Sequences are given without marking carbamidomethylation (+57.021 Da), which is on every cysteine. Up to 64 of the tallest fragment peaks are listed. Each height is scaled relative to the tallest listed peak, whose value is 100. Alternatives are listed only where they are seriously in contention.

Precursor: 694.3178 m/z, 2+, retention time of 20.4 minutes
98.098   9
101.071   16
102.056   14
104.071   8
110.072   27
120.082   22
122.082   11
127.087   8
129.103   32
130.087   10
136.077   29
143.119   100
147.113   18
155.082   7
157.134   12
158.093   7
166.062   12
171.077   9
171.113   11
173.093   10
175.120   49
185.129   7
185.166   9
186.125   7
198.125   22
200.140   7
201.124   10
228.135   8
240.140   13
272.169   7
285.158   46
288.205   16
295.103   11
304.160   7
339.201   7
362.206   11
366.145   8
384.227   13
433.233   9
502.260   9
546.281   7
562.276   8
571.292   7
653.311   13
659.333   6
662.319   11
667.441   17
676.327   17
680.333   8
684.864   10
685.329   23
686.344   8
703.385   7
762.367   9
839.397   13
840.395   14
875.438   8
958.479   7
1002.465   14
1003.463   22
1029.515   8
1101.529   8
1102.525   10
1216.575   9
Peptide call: [+27.9949]-HEAM[+15.9949]ITDLEER, probability 0.90
Matched intensity: 18% | Protein: Myosin-9 (MYH9, P35579) | Location: 1025-1035 | Species: Homo sapiens | Order taken from the database: T6-D7, L8-E9
Fragment matches: y1 175.120, y2 304.160, y4 546.281, y6 762.367, y7 875.438, b1 166.062, b2 295.103, b3 366.145, y1-NH3 158.093, y8-CH4SO 958.479, imm(E) 102.056, imm(H) 110.072

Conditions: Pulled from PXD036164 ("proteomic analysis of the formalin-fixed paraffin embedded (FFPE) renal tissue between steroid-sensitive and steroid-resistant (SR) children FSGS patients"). Organism: Homo sapiens. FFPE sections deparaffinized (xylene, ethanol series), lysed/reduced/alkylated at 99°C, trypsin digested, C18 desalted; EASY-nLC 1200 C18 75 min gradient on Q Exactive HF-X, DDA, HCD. The peptides come from proteins digested with trypsin. The peptide ions were fragmented by HCD.